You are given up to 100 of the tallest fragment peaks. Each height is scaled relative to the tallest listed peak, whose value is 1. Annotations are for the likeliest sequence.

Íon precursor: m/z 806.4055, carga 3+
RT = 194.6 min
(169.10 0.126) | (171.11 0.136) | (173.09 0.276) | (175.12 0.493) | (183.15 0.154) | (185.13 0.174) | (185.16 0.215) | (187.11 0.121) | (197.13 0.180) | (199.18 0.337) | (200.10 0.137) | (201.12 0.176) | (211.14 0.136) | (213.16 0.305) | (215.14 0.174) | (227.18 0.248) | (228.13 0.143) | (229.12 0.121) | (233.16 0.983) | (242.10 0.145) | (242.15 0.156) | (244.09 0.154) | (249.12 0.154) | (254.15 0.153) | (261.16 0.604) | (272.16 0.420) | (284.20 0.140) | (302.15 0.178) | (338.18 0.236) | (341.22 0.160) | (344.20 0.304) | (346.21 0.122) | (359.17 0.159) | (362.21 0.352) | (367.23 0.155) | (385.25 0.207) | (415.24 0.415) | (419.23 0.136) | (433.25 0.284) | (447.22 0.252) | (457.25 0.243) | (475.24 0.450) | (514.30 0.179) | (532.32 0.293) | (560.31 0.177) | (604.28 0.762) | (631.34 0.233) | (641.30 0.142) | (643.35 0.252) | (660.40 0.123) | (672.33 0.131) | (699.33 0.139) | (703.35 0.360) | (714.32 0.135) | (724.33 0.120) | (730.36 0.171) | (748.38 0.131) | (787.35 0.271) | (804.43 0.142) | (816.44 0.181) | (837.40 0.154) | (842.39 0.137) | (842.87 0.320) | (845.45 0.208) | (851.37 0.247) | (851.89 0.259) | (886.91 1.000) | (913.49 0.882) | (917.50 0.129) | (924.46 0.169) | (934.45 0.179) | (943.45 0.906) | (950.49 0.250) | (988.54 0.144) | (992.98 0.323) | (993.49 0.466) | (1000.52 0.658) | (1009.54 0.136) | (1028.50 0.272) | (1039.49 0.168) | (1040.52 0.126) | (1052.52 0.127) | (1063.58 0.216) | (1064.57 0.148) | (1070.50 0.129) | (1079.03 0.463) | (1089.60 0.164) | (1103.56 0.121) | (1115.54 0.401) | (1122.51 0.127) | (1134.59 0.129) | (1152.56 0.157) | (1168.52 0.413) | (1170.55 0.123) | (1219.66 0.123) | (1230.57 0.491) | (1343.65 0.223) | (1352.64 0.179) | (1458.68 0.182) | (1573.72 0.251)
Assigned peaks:
mz,ion
175.12,y1
338.18,y2
475.24,y3
604.28,y4
703.35,y5
816.44,y6
913.49,y7
457.25,y7^2
1000.52,y8
1115.54,y9
1230.57,y10
1343.65,y11
672.33,y11^2
1458.68,y12
1573.72,y13
787.35,y13^2
886.91,y15^2
943.45,y16^2
992.98,y17^2
1028.50,y18^2
1079.03,y19^2
1152.56,y20^2
261.16,b2
362.21,b3
433.25,b4
532.32,b5
1040.52,b19^2
842.39,y14-18^2
842.87,y14-17^2
1070.50,y19-17^2
344.20,b3-18
415.24,b4-18
514.30,b5-18
233.16,a2
171.11,AV internal
173.09,TA internal
183.15,PL-28 internal
185.13,LA internal
185.16,VL-28 internal
200.10,AQ internal
201.12,DL-28 internal
211.14,PL internal
213.16,VL internal
229.12,DL internal
244.09,QD internal
249.12,FT internal
254.15,TAV-18 internal
272.16,TAV internal
284.20,AVL internal
385.25,TAVL internal
419.23,FTAV internal
993.49,y17^2 M+1
Suggested sequence: LFTAVLAQDDLDDSPLVEHYR
Posterior probability: 99%
Mods: none | Elemental formula: C108H165N27O36 | Calculated mass: 2416.1911 Da | Precursor error: +1.5 ppm | Intensity explained: 67% | Cleavages seen: 19 of 20 | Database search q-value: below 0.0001 | Measured neutral mass: 2416.195 Da | Order taken from the database: A7-Q8

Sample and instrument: Recorded for this sample: organism: Synechococcus; treatment: cyanophage infection. The proteins underwent trypsin digestion. The instrument was Q Exactive, and the fragmentation method was HCD.